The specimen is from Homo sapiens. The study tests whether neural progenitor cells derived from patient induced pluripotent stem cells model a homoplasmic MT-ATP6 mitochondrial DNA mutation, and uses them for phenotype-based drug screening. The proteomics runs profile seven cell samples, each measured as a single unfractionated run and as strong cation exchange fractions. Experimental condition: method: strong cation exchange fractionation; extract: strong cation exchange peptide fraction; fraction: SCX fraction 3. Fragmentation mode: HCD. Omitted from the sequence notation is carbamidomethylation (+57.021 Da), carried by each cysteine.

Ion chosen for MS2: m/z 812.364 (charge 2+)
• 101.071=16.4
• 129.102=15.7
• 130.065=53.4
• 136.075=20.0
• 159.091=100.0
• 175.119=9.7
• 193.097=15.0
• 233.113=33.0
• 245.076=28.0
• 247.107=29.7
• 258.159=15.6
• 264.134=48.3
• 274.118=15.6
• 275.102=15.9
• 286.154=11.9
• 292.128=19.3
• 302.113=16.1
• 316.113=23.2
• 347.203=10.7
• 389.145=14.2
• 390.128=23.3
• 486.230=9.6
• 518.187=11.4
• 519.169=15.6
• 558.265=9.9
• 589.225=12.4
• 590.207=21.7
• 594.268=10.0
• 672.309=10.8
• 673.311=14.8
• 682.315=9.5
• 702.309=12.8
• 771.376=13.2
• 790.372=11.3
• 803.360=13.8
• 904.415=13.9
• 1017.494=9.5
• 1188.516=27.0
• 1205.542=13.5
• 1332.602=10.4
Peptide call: QYDEALNKQDWVD - 99%
Modified residues: none
Chemical formula: C71H102N18O26
Intensity explained: 77%
Taxon: Homo sapiens
Stretches of unproven order: Q1-Y2, D3-A5, K8-D10, V12-D13
Peaks accounted for: 159.091 W immonium, 264.134 a2, 233.113 y2, 245.076 int DE, 1188.516 b10-NH3, 390.128 b3-NH3, 316.113 int DEA, 590.207 b5-NH3, 136.075 Y immonium, 292.128 b2, 101.071 a1, 302.113 int DW, 275.102 b2-NH3, 258.159 int WV-CO, 519.169 b4-NH3, 274.118 b2-H2O, 389.145 b3-H2O, 904.415 y7, 803.360 prec-H2O++, 1205.542 b10, 702.309 b6-H2O, 589.225 b5-H2O, 286.154 int WV, 518.187 b4-H2O, 790.372 y6, 1332.602 y11, 594.268 b10-H2O++, 558.265 int KQDW, 486.230 int NKQD, 1017.494 y8